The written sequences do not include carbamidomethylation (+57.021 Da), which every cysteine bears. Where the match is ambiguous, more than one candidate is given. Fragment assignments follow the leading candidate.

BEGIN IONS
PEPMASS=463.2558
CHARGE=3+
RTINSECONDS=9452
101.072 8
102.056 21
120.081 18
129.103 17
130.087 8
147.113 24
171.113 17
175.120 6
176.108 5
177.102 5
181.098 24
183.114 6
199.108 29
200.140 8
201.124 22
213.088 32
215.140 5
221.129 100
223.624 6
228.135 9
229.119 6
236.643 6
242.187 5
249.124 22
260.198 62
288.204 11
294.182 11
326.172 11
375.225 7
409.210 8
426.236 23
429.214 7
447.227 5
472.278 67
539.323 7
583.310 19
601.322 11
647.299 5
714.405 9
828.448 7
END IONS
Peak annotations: 147.113 [y1] | 260.198 [y2] | 375.225 [y3] | 472.278 [y4] | 236.643 [y4 2+] | 601.322 [y5] | 714.405 [y6] | 828.448 [y7] | 249.124 [b2] | 447.227 [b4] | 129.103 [y1-H2O] | 130.087 [y1-NH3] | 242.187 [y2-H2O] | 583.310 [y5-H2O] | 429.214 [b4-H2O] | 221.129 [a2] | 171.113 [internal PT-CO] | 181.098 [internal PT-H2O] | 199.108 [internal PT] | 200.140 [internal IN-CO] | 201.124 [internal DI-CO] | 213.088 [internal PD] | 215.140 [internal TI] | 228.135 [internal IN] | 229.119 [internal DI] | 326.172 [internal PDI] | 426.236 [internal PTIN] | 539.323 [internal PTINI] | 102.056 [immonium E] | 120.081 [immonium F]
Possible sequences:
#1 TFPTINIEPDIK | firm, 99%
Mods: none; Share of listed intensity explained: 89%; Bond coverage: 9 of 11; Protein: Glutathione peroxidase 2 (GPX2, P18283); Residues: 172-183; Taxon: Homo sapiens; Measured neutral mass: 1386.746 Da

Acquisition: Species: Homo sapiens. Sample details: material: colorectal tissue, microdissected cells (FFPE); clinical group: adenoma. For digestion, trypsin was used. Note that fragmentation was by HCD.